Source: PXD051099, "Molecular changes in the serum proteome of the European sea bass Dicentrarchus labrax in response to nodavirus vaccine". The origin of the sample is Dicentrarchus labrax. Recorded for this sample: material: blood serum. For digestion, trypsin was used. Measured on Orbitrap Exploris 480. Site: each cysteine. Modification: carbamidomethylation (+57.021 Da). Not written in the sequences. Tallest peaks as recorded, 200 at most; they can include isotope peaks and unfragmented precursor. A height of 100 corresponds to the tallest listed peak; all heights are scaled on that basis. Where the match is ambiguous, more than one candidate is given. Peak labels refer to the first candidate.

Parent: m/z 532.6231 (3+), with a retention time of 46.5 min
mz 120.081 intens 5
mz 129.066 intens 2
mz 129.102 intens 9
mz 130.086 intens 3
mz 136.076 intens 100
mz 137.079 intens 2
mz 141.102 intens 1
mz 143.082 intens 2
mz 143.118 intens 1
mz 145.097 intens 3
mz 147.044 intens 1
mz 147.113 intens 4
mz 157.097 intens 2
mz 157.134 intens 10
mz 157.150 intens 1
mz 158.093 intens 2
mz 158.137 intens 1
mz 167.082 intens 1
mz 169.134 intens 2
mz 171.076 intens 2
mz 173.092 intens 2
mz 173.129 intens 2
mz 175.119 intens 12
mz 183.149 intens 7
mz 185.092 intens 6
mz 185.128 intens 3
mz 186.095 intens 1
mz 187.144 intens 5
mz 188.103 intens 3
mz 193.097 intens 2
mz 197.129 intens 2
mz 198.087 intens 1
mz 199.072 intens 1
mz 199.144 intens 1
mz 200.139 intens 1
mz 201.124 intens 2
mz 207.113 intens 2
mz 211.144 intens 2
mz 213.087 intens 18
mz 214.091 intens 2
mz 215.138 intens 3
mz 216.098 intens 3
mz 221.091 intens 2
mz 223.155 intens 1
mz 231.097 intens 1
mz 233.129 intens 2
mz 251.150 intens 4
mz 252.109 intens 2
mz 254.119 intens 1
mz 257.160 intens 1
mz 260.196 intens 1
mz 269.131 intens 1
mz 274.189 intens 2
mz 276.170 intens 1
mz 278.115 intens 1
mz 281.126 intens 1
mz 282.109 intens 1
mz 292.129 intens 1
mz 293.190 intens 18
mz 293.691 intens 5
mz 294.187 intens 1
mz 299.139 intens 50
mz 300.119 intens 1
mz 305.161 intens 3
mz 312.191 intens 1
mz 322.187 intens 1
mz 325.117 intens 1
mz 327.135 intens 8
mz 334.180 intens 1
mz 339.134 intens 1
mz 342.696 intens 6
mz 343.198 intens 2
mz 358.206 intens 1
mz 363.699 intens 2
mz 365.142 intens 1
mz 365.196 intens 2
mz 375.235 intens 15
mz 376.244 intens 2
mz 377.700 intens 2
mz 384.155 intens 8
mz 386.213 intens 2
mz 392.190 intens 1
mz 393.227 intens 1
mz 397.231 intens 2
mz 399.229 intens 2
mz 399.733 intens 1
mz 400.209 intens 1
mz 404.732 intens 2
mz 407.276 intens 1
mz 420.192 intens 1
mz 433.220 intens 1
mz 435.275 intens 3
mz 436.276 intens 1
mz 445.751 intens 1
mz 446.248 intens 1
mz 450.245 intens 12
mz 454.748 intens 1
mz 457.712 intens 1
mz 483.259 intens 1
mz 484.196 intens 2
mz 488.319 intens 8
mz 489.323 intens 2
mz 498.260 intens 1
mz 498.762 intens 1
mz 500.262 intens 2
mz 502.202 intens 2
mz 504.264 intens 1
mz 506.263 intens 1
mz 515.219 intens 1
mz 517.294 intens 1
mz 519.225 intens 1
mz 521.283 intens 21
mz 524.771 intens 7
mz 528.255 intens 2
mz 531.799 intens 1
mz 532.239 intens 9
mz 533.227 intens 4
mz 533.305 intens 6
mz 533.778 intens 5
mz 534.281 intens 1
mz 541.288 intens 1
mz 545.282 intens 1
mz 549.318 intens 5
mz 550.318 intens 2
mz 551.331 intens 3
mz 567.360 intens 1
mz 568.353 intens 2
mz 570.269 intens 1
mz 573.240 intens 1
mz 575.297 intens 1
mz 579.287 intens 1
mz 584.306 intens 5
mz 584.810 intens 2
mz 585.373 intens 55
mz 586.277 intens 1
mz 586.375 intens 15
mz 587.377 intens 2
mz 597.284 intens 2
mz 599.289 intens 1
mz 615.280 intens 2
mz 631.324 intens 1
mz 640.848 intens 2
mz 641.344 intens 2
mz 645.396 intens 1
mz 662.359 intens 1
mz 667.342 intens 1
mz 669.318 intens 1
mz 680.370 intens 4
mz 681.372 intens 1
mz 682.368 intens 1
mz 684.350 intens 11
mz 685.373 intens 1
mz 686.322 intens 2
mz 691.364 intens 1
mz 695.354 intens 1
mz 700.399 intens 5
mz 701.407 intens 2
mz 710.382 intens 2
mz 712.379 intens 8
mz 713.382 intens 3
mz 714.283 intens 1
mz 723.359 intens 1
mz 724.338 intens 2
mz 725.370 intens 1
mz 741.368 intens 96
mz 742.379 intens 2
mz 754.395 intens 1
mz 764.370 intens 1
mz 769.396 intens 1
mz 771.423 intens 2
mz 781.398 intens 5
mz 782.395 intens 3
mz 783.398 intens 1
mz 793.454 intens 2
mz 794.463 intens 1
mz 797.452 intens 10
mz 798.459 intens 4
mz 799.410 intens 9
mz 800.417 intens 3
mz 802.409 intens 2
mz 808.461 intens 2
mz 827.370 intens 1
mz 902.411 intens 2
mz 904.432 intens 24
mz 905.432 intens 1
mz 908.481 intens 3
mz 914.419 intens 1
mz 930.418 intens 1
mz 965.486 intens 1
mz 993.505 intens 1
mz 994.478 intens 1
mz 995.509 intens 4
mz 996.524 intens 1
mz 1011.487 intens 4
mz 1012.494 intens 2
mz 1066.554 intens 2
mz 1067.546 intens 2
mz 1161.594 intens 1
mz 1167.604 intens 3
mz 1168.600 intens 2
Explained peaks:
175.119: y1
274.189: y2
375.235: y3
488.319: y4
585.373: y5
293.190: y5^2
700.399: y6
797.452: y7
399.229: y7^2
1161.594: y10
185.128: b2
435.275: b4
549.318: b5
712.379: b6
799.410: b7
400.209: b7^2
1011.487: b9
158.093: y1-NH3
257.160: y2-NH3
358.206: y3-NH3
567.360: y5-H2O
754.395: y13-NH3^2
695.354: b6-NH3
781.398: b7-H2O
157.134: a2
407.276: a4
282.109: internal SPD-H2O
300.119: internal SPD
312.191: internal PIT
365.196: internal LHN
502.202: internal HNYS
528.255: internal LHNY
136.076: immonium Y
137.079: immonium Y 13C
158.137: a2 13C
293.691: y5^2 13C
399.733: y7^2 13C
436.276: b4 13C
489.323: y4 13C
550.318: b5 13C
586.375: y5 13C
587.377: y5 13C2
701.407: y6 13C
713.382: b6 13C
782.395: b7-H2O 13C
783.398: b7-H2O 13C2
798.459: y7 13C
800.417: b7 13C
1012.494: b9 13C
Possible sequences:
- AILHNYSPDPITVR: 99%
Modified residues: none; Molecular formula: C72H114N20O21; Error: +0.5 ppm; Matched intensity: 40%; Protein's organism: Dicentrarchus labrax; Precursor neutral mass: 1594.847 Da; Order not fixed by the main ion series: A1-I2, L3-H4